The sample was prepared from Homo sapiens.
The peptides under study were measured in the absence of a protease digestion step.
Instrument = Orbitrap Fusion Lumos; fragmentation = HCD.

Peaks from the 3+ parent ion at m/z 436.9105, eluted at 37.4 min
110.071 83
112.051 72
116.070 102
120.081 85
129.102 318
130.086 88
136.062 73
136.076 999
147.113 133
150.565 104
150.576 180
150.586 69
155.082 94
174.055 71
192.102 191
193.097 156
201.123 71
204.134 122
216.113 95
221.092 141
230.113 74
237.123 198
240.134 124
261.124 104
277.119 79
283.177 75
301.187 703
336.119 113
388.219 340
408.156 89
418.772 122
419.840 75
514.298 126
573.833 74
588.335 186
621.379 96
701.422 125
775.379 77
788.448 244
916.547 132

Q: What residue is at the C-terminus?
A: The residue is lysine (K).

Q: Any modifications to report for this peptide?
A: No, none.

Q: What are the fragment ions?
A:
129.102,y(1)-H2O
130.086,y(1)-NH3
136.076,Imm-Y
147.113,y(1)
155.082,PG internal
201.123,SL internal
204.134,y(2)
230.113,TQ internal
237.123,a(2)
283.177,y(3)-H2O
301.187,y(3)
388.219,y(4)
588.335,y(6)
701.422,y(7)
788.448,y(8)
916.547,y(9)

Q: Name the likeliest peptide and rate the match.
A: YTQKSLSLSPGK (high, 99%)

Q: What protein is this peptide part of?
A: Immunoglobulin gamma-1 heavy chain (P0DOX5), residues 438 to 449.

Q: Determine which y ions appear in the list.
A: y1, y2, y3, y4, y6, y7, y8 and y9.